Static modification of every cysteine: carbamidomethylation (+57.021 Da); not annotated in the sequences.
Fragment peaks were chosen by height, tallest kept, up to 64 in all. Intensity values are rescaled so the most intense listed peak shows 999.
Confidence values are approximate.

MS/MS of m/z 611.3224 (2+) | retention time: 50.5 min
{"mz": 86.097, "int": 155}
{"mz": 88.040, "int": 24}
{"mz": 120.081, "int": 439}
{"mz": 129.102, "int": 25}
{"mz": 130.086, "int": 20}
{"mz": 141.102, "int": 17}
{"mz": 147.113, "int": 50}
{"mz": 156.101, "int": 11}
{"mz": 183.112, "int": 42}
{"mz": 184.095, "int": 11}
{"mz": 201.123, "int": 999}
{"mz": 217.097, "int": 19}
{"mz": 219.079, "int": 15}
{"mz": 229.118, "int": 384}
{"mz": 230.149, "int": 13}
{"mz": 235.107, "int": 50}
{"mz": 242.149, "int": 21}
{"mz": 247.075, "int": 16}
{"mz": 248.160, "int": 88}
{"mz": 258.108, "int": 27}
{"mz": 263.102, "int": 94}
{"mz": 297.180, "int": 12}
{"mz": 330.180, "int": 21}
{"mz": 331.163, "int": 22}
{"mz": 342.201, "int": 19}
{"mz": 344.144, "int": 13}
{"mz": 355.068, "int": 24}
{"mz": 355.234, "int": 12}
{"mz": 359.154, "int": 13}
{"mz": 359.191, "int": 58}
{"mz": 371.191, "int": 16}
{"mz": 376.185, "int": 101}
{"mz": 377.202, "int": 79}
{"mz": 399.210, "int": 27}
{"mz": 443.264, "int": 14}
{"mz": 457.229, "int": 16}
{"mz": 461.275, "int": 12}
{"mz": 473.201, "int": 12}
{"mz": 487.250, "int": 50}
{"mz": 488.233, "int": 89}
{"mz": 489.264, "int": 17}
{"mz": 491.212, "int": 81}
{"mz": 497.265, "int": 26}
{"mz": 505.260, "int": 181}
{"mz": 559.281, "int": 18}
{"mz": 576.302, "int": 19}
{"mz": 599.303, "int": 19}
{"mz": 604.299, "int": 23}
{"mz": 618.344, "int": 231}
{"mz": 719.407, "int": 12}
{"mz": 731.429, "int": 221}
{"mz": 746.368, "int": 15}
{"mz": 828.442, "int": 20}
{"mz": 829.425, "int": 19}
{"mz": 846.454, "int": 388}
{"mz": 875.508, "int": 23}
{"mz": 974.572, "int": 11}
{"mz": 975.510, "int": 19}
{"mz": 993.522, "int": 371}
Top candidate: DLFDLIQETK - almost certain
Modifications: none; Monoisotopic mass: 1220.6289 Da; Error: +1.1 ppm; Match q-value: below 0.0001; Protein: RNA helicase (NEZAVI_LOCUS8454, A0A9P0HBF6); Measured neutral mass: 1220.630 Da; Residues the ladder does not order: D1-L2
Peak labels: imm(L/I) (86.097), a1 (88.040), imm(F) (120.081), y1-H2O (129.102), y1-NH3 (130.086), y1 (147.113), a2 (201.123), b2 (229.118), y2-H2O (230.149), int FD-CO (235.107), int IQ (242.149), y2 (248.160), int QE (258.108), int FD (263.102), int DLI (342.201), int LIQ (355.234), int QET (359.154), y3-H2O (359.191), int IQE (371.191), b3 (376.185), y3 (377.202), b4-H2O (473.201), y4-H2O (487.250), y4-NH3 (488.233), b4 (491.212), y8++ (497.265), y4 (505.260), a5 (576.302), b5 (604.299), y5 (618.344), y6 (731.429), y7-H2O (828.442), y7-NH3 (829.425), y7 (846.454), y8-H2O (975.510), y8 (993.522)

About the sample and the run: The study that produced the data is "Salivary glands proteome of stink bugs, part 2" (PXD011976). The sample was obtained from Nezara viridula. Experimental condition: material: salivary glands; sex and stage: mature female; extract: soluble protein extract, trypsin digest. The digest was prepared with trypsin. The data come from Q Exactive Plus.